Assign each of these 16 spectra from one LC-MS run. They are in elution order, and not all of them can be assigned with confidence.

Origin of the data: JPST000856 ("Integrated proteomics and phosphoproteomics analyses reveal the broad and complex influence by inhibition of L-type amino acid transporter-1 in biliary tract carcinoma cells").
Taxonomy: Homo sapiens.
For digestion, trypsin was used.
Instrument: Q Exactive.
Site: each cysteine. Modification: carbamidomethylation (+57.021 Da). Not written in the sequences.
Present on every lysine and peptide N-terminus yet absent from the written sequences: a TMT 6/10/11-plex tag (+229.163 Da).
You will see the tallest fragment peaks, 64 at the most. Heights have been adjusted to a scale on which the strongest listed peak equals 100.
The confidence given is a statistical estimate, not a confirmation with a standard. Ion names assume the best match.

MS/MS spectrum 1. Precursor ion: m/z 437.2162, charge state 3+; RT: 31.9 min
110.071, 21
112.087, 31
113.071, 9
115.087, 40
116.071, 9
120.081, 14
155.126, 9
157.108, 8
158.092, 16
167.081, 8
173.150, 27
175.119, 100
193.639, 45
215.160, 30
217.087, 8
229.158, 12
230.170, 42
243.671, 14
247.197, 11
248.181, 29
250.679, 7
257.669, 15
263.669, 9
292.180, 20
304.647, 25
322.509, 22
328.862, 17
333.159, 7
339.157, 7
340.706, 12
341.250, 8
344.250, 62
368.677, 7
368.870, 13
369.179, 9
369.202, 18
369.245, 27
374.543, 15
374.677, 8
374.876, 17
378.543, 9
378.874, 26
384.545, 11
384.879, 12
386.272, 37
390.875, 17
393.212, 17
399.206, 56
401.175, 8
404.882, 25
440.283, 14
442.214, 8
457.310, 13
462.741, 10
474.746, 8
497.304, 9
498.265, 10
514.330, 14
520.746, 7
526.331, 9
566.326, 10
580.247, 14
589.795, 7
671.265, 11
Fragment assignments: no ion series assigned
Likeliest peptide: unassigned

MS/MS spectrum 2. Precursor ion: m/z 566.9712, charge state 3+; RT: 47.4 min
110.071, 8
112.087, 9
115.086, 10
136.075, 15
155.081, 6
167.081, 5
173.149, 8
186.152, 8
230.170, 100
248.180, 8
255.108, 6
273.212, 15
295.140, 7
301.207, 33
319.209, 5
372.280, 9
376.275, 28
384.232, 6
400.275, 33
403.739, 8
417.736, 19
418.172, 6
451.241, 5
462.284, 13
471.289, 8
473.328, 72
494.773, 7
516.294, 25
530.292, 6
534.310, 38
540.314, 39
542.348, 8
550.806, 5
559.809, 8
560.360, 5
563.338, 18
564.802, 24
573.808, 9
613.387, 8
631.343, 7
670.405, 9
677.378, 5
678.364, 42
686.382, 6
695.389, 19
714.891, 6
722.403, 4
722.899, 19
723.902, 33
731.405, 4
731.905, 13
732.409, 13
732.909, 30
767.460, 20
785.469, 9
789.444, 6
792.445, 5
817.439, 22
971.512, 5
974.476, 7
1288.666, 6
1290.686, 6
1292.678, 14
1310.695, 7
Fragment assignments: 376.275 (y1), 473.328 (y2), 301.207 (b1), 400.275 (b2), 563.338 (b3), 678.364 (b4), 417.736 (b5++), 494.773 (b7++), 530.292 (b8++), 542.348 (y3-H3PO4), 613.387 (y4-H3PO4), 670.405 (y5-H3PO4), 767.460 (y6-H3PO4), 384.232 (y6-H3PO4++), 462.284 (y7-H3PO4++), 817.439 (b5-NH3), 971.512 (b7-NH3), 564.802 (b9-H3PO4++), 273.212 (a1), 372.280 (a2), 534.310 (prec-H3PO4+++), 155.081 (internal-PG), 112.087 (imm(R-NH3)), 136.075 (imm(Y)), 230.170 (intact tag)
Likeliest peptide: AVYDRPGAS(+79.97)PK (99%)
Modifications: phosphorylation on S9

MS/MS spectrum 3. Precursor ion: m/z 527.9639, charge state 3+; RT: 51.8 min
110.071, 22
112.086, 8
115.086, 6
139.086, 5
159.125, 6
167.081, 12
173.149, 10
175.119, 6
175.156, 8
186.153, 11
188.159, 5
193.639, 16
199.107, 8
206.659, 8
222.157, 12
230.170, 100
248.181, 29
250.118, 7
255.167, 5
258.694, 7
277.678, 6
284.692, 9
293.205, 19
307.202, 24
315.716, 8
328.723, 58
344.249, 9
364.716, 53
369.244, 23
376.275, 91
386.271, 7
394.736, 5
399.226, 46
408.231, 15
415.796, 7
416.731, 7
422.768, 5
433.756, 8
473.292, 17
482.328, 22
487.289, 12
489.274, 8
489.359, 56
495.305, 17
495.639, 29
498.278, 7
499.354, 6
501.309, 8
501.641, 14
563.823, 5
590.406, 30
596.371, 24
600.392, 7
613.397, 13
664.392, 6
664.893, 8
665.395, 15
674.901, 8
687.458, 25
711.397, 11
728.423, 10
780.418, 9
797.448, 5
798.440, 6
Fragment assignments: 376.275 (y1), 489.359 (y2), 590.406 (y3), 687.458 (y4), 386.271 (b1), 193.639 (b1++), 499.354 (b2), 613.397 (b3), 307.202 (b3++), 728.423 (b4), 364.716 (b4++), 482.328 (b2-NH3), 596.371 (b3-NH3), 711.397 (b4-NH3), 797.448 (b5-H3PO4), 399.226 (b5-H3PO4++), 498.278 (b7-H3PO4++), 495.305 (prec-H3PO4+++), 199.107 (internal-PT), 112.086 (imm(R-NH3)), 230.170 (intact tag), 495.639 (prec-H3PO4+++ isotope)
Likeliest peptide: RLNDS(+79.97)PTLK (99%)
Modifications: phosphorylation on S5 | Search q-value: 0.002

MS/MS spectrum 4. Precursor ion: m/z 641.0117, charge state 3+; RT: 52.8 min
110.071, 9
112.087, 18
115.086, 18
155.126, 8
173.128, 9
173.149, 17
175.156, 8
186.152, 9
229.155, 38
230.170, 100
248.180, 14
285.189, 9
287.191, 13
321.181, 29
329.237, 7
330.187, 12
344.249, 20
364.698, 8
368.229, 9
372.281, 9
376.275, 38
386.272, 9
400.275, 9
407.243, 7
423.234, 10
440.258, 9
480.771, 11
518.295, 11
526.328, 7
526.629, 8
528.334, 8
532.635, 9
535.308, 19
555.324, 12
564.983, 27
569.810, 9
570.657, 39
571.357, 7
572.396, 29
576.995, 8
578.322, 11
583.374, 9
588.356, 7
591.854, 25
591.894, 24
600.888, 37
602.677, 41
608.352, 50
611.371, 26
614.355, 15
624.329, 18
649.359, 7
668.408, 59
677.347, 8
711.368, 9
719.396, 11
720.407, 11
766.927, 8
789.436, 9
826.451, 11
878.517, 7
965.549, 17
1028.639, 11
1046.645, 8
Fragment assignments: 229.155 (y2), 571.357 (y5), 668.408 (y6), 591.854 (y11++), 649.359 (y12++), 386.272 (b1), 368.229 (y3-NH3), 878.517 (y8-NH3), 965.549 (y9-NH3), 719.396 (y14-H3PO4++), 526.328 (b3-H3PO4), 321.181 (b4-H3PO4++), 364.698 (b5-H3PO4++), 578.322 (b9-H3PO4++), 608.352 (prec-H3PO4+++), 112.087 (imm(R-NH3)), 230.170 (intact tag)
Likeliest peptide: RAS(+79.97)DSLSARPSVRPL (75%); alternatively none of these (25%)

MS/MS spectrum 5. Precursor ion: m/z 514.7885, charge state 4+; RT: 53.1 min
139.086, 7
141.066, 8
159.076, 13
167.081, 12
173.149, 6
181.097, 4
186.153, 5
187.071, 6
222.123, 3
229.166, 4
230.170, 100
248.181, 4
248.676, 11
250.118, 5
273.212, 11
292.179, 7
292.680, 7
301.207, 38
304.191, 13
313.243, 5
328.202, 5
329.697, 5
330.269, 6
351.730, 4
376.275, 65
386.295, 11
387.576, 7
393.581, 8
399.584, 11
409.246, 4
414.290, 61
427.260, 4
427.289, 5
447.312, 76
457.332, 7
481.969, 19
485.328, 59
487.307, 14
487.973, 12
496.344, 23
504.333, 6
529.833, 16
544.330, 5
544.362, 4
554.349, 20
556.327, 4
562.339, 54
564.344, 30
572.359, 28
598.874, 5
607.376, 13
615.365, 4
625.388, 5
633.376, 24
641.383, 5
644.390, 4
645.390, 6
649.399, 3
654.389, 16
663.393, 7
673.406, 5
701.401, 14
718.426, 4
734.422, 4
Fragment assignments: 376.275 (y1), 447.312 (y2), 562.339 (y3), 633.376 (y4), 734.422 (y5), 301.207 (b1), 414.290 (b2), 485.328 (b3), 572.359 (b4), 701.401 (b5), 529.833 (b6++), 544.330 (y3-H2O), 615.365 (y4-H2O), 554.349 (b4-H2O), 564.344 (b7-H3PO4++), 663.393 (b9-H3PO4++), 273.212 (a1), 386.295 (a2), 457.332 (a3), 544.362 (a4), 673.406 (a5), 141.066 (internal-AS-H2O), 159.076 (internal-AS), 187.071 (internal-AD), 487.307 (internal-EK), 230.170 (intact tag)
Likeliest peptide: ALASEKS(+79.97)PTADAK (99%)
Modifications: phosphorylation on S7 | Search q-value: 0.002

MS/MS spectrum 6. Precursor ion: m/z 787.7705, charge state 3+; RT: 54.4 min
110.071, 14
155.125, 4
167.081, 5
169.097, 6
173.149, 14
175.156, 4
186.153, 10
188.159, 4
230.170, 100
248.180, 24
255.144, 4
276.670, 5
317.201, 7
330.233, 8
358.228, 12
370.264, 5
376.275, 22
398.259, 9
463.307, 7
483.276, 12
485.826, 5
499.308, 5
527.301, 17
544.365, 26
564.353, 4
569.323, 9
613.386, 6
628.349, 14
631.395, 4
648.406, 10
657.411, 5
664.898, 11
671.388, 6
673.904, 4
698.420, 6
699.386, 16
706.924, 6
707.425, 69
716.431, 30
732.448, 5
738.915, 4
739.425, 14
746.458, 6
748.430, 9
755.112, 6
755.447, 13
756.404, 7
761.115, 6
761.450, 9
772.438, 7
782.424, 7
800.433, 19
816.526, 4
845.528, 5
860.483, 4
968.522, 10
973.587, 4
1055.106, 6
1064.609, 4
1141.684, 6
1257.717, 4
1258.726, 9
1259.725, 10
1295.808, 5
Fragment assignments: 376.275 (y1), 544.365 (y3), 398.259 (b2), 527.301 (b3), 628.349 (b4), 699.386 (b5), 800.433 (b6), 968.522 (b8), 613.386 (y4-H3PO4), 485.826 (y5-H3PO4++), 1295.808 (y8-H3PO4), 648.406 (y8-H3PO4++), 732.448 (y10-H3PO4++), 772.438 (y10-H2O++), 782.424 (b6-H2O), 860.483 (b13-H3PO4++), 370.264 (a2), 499.308 (a3), 671.388 (a5), 755.112 (prec-H3PO4+++), 230.170 (intact tag), 755.447 (prec-H3PO4+++ isotope)
Likeliest peptide: PAETATPAPVEKS(+79.97)PAK (99%)
Modifications: phosphorylation on S13

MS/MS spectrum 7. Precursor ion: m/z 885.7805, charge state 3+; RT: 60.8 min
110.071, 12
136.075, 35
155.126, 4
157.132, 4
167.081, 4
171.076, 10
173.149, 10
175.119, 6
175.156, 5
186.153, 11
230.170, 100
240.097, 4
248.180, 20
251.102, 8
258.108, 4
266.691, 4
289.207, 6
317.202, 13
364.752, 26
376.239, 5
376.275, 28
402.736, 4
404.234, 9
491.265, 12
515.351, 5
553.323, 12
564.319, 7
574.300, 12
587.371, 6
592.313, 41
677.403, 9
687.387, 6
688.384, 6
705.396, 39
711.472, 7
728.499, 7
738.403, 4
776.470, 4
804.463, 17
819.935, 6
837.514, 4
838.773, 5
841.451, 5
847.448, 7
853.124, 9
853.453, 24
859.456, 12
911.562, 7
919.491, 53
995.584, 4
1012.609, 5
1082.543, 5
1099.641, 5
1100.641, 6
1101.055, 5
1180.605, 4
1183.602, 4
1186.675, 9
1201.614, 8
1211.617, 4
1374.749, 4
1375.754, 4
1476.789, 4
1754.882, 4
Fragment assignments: 376.275 (y1), 266.691 (y2++), 728.499 (y4), 364.752 (y4++), 317.202 (b1), 404.234 (b2), 491.265 (b3), 592.313 (b4), 705.396 (b5), 804.463 (b6), 919.491 (b7), 1183.602 (b9), 515.351 (y2-NH3), 711.472 (y4-NH3), 911.562 (y7-H3PO4), 1012.609 (y8-H3PO4), 1099.641 (y9-H3PO4), 1186.675 (y10-H3PO4), 1374.749 (y12-H3PO4), 738.403 (y13-H3PO4++), 819.935 (y14-H3PO4++), 574.300 (b4-H2O), 687.387 (b5-H2O), 289.207 (a1), 376.239 (a2), 564.319 (a4), 677.403 (a5), 776.470 (a6), 853.124 (prec-H3PO4+++), 136.075 (imm(Y)), 230.170 (intact tag), 853.453 (prec-H3PO4+++ isotope), 1100.641 (y9-H3PO4 isotope), 1375.754 (y12-H3PO4 isotope)
Likeliest peptide: SSSTLVDYTSTSSTGGS(+79.97)PVRK (95%)
Modifications: phosphorylation on S17 | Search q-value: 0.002

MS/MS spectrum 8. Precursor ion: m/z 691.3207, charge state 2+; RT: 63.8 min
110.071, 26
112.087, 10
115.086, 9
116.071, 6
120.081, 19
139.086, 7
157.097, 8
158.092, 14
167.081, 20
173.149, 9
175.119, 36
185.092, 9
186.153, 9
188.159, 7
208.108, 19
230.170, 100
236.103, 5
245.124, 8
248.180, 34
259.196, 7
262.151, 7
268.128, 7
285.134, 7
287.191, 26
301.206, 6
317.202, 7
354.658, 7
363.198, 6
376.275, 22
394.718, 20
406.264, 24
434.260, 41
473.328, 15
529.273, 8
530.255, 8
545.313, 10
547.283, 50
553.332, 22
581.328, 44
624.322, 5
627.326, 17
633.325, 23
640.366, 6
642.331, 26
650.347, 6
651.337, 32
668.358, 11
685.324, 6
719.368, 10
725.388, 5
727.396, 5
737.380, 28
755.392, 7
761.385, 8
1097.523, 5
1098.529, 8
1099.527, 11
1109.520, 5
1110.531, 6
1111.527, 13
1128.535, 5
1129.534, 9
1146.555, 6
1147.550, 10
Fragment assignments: 175.119 (y1), 262.151 (y2), 363.198 (y3), 547.283 (y5), 287.191 (b1), 434.260 (b2), 581.328 (b3), 668.358 (b4), 158.092 (y1-NH3), 245.124 (y2-NH3), 529.273 (y5-H2O), 530.255 (y5-NH3), 650.347 (b4-H2O), 737.380 (b5-H3PO4), 259.196 (a1), 406.264 (a2), 553.332 (a3), 640.366 (a4), 642.331 (prec-H3PO4++), 157.097 (internal-PS-CO), 167.081 (internal-PS-H2O), 185.092 (internal-PS), 112.087 (imm(R-NH3)), 120.081 (imm(F)), 230.170 (intact tag)
Likeliest peptide: GFFSS(+79.97)PSTSR (98%)
Modifications: phosphorylation on S5

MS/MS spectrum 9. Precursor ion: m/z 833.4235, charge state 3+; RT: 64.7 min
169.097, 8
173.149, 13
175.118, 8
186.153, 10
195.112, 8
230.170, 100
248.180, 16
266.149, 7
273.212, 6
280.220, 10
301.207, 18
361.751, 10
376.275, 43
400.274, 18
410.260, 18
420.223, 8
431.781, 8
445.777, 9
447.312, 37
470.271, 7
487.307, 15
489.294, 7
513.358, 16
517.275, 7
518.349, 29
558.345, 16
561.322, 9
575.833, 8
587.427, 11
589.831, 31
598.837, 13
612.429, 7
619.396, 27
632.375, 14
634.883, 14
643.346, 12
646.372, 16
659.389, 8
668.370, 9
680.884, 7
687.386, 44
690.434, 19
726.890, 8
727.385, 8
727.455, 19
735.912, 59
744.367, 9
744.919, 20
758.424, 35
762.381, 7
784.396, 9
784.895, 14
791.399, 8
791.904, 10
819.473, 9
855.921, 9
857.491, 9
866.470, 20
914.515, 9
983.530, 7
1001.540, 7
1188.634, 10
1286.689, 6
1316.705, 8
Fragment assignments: 376.275 (y1), 447.312 (y2), 518.349 (y3), 619.396 (y4), 690.434 (y5), 819.473 (y6), 587.427 (b1), 410.260 (b3-H3PO4++), 445.777 (b4-H3PO4++), 489.294 (b5-H3PO4++), 561.322 (b7-H3PO4++), 589.831 (b8-H3PO4++), 646.372 (b9-H3PO4++), 230.170 (intact tag)
Likeliest peptide: KYS(+79.97)ASSGGLCEEATAAK as its M+1 isotope (99%)
Modifications: phosphorylation on S3

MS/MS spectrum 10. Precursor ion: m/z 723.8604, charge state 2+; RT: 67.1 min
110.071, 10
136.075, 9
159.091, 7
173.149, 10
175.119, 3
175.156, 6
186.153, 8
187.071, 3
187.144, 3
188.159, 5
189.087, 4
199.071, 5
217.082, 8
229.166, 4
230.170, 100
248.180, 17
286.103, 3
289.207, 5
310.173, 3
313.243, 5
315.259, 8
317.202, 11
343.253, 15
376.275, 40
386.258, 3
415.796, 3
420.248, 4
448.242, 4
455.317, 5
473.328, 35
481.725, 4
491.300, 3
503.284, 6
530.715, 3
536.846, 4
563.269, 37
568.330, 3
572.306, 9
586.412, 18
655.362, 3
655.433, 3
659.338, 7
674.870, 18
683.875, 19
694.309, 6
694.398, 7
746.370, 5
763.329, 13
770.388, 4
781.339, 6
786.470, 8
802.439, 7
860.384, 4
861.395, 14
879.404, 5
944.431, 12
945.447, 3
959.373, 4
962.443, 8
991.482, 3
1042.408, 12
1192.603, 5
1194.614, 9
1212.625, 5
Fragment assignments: 376.275 (y1), 586.412 (y3), 317.202 (b1), 448.242 (b2), 563.269 (b3), 694.309 (b4), 655.433 (y4-H3PO4), 786.470 (y5-H3PO4), 763.329 (b5-H3PO4), 860.384 (b6-H3PO4), 289.207 (a1), 420.248 (a2), 674.870 (prec-H3PO4++), 230.170 (intact tag)
Likeliest peptide: SMDMS(+79.97)PIK (95%)
Modifications: phosphorylation on S5 | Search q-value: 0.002

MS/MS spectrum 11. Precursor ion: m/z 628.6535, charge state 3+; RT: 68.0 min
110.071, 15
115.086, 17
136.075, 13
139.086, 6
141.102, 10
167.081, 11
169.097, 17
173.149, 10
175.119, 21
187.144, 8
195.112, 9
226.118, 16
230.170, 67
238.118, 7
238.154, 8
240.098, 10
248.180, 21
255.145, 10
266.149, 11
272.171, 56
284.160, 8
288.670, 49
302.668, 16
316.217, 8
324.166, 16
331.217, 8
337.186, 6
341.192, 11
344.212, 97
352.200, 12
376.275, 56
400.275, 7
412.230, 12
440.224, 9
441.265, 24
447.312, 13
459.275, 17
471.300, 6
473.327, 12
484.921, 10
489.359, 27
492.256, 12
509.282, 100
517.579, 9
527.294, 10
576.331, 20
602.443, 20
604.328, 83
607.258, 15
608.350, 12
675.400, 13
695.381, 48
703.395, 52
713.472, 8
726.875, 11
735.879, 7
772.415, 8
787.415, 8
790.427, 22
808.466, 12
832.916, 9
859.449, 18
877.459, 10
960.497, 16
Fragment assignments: 175.119 (y1), 272.171 (y2), 607.258 (y5), 344.212 (b1), 441.265 (b2), 604.328 (b3), 703.395 (b4), 790.427 (b5), 877.459 (b6), 255.145 (y2-NH3), 341.192 (y3-H3PO4), 412.230 (y4-H3PO4), 509.282 (y5-H3PO4), 608.350 (y6-H3PO4), 695.381 (y7-H3PO4), 808.466 (y8-H3PO4), 772.415 (b5-H2O), 859.449 (b6-H2O), 960.497 (b7-H2O), 316.217 (a1), 576.331 (a3), 675.400 (a4), 141.102 (internal-PA-CO), 169.097 (internal-PA), 266.149 (internal-SVP-H2O), 284.160 (internal-SVP), 136.075 (imm(Y)), 230.170 (intact tag)
Likeliest peptide: NPYVSSTLSVPAS(+79.97)PR (99%)
Modifications: phosphorylation on S13 | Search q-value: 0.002

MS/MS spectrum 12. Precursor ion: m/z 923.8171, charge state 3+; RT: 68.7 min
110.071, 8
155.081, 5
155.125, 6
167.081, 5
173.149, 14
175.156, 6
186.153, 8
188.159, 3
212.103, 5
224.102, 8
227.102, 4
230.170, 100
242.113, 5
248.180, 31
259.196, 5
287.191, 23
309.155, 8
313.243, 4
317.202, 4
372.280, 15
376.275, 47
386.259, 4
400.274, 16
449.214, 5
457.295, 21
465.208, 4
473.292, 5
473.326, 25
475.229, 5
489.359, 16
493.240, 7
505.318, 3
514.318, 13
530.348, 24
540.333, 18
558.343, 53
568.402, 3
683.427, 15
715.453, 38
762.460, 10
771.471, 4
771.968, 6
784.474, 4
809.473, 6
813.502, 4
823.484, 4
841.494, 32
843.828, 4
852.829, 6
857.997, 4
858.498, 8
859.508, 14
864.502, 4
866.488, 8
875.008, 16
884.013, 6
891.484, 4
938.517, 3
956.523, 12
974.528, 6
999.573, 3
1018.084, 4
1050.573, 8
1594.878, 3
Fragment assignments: 376.275 (y1), 489.359 (y2), 715.453 (y4), 287.191 (b1), 400.274 (b2), 457.295 (b3), 558.343 (b4), 866.488 (b7), 784.474 (y5-H3PO4), 841.494 (y6-H3PO4), 956.523 (y7-H3PO4), 762.460 (y10-H3PO4++), 540.333 (b4-H2O), 1050.573 (b9-H3PO4), 259.196 (a1), 372.280 (a2), 530.348 (a4), 212.103 (internal-PN), 227.102 (internal-PE), 309.155 (internal-PPN), 473.292 (internal-KN(+0.98)), 568.402 (internal-PIK), 683.427 (internal-PIKN(+0.98)), 230.170 (intact tag)
Likeliest peptide: GIGTPPNTT(+79.97)PIKN(+0.98)GS(+79.97)PEIK (90%)
Modifications: phosphorylation on T9, deamidation on N13 and phosphorylation on S15

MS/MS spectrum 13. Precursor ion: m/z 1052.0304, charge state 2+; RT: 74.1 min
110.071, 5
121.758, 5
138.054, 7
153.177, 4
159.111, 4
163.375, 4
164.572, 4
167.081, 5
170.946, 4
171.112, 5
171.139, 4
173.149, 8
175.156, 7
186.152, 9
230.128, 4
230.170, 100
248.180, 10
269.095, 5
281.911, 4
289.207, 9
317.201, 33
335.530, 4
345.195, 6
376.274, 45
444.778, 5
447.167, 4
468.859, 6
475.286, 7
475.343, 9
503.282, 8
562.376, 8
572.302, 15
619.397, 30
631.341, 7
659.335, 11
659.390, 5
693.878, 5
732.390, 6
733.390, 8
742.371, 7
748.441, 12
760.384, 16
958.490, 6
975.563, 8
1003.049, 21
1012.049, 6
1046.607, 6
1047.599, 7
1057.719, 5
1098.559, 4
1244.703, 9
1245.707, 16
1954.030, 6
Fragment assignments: 376.274 (y1), 475.343 (y2), 562.376 (y3), 619.397 (y4), 748.441 (y5), 975.563 (y8), 1046.607 (y9), 1244.703 (y11), 317.201 (b1), 503.282 (b2), 572.302 (b3-H3PO4), 659.335 (b4-H3PO4), 760.384 (b5-H3PO4), 958.490 (b7-H3PO4), 289.207 (a1), 475.286 (a2), 171.112 (internal-GI), 230.170 (intact tag), 1245.707 (y11 isotope)
Likeliest peptide: SWS(+79.97)STPTAGGIEGSVK as its M+1 isotope (60%); alternatively SWSST(+79.97)PTAGGIEGSVK as its M+1 isotope (20%); alternatively SWSS(+79.97)TPTAGGIEGSVK as its M+1 isotope (15%)
The peaks do not settle the modification site.

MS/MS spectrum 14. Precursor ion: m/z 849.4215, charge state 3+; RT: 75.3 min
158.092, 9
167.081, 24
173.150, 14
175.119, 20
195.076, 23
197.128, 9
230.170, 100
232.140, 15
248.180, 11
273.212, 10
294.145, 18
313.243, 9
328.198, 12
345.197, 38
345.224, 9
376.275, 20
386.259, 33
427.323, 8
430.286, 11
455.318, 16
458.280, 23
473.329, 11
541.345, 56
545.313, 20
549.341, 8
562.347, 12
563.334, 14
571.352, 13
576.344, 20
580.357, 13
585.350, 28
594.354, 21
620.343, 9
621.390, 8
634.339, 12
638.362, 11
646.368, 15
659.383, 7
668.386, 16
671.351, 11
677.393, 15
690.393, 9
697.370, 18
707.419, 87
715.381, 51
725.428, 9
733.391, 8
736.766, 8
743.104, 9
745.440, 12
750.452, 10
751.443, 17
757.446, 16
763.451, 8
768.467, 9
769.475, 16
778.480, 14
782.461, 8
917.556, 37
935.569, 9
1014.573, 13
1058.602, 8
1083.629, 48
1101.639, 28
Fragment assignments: 175.119 (y1), 232.140 (y2), 345.224 (y3), 541.345 (y5), 345.197 (b1), 458.280 (b2), 545.313 (b3), 634.339 (b7++), 158.092 (y1-NH3), 328.198 (y3-NH3), 707.419 (y7-H3PO4), 917.556 (y9-H3PO4), 715.381 (b5-H3PO4), 585.350 (b7-H3PO4++), 430.286 (a2), 230.170 (intact tag)
Likeliest peptide: DLSTS(+79.97)PKPS(+79.97)PIPS(+79.97)PVLGR (95%)
Modifications: phosphorylation on S5, phosphorylation on S9 and phosphorylation on S13

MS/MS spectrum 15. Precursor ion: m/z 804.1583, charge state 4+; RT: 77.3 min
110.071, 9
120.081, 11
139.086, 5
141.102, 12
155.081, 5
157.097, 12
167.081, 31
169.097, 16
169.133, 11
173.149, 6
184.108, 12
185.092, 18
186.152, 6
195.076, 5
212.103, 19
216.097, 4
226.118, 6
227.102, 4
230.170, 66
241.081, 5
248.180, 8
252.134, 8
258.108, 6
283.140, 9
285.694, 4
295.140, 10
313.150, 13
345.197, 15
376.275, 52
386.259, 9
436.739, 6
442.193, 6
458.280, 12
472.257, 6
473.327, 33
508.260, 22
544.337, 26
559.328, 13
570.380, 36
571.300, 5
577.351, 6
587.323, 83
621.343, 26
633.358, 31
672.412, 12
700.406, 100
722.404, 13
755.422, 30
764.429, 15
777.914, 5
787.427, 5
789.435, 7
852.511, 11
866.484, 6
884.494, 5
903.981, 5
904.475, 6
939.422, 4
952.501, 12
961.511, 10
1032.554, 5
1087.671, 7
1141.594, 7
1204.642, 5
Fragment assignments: 376.275 (y1), 633.358 (y3), 1087.671 (y5), 544.337 (y5++), 345.197 (b1), 458.280 (b2), 587.323 (b3), 700.406 (b4), 884.494 (b6), 1141.594 (b8), 722.404 (y9-H3PO4++), 866.484 (b6-H2O), 559.328 (a3), 672.412 (a4), 295.140 (internal-PSQ-H2O), 313.150 (internal-PSQ), 442.193 (internal-PSQE), 120.081 (imm(F)), 230.170 (intact tag)
Likeliest peptide: DLELPSQEAPSFQGTES(+79.97)PKPCK as its M+1 isotope (60%); alternatively DLELPSQEAPSFQGT(+79.97)ESPKPCK as its M+1 isotope (15%); alternatively DLELPSQEAPSFQ(+0.98)GT(+79.97)ESPKPCK (10%)

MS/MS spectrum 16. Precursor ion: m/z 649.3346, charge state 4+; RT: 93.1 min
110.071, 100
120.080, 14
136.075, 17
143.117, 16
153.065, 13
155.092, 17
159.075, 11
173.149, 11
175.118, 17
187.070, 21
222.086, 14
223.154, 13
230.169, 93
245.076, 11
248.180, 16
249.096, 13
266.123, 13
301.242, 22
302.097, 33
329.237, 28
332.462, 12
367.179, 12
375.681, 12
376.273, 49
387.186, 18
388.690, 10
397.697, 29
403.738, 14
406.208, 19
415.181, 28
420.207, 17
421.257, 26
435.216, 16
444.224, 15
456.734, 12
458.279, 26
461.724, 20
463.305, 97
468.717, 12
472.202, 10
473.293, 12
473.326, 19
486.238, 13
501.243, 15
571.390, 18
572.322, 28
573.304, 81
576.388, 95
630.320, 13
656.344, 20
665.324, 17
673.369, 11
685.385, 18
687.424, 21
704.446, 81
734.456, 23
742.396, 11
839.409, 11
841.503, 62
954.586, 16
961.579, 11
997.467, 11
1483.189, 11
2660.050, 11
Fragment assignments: 376.273 (y1), 463.305 (y2), 576.388 (y3), 704.446 (y4), 841.503 (y5), 421.257 (y5++), 954.586 (y6), 329.237 (b1), 572.322 (b3), 673.369 (b4), 687.424 (y4-NH3), 656.344 (b4-NH3), 742.396 (b5-H3PO4), 301.242 (a1), 159.075 (internal-TG), 187.070 (internal-GE), 245.076 (internal-ED), 266.123 (internal-HQ), 302.097 (internal-GED), 415.181 (internal-LGED), 110.071 (imm(H)), 230.169 (intact tag)
Likeliest peptide: VQDTS(+79.97)NTGLGEDIIHQLSK as its M+1 isotope (45%); alternatively VQDTSNT(+79.97)GLGEDIIHQLSK as its M+1 isotope (30%); alternatively VQDTS(+79.97)N(+0.98)TGLGEDIIHQLSK (10%); alternatively VQ(+0.98)DTS(+79.97)NTGLGEDIIHQLSK (10%)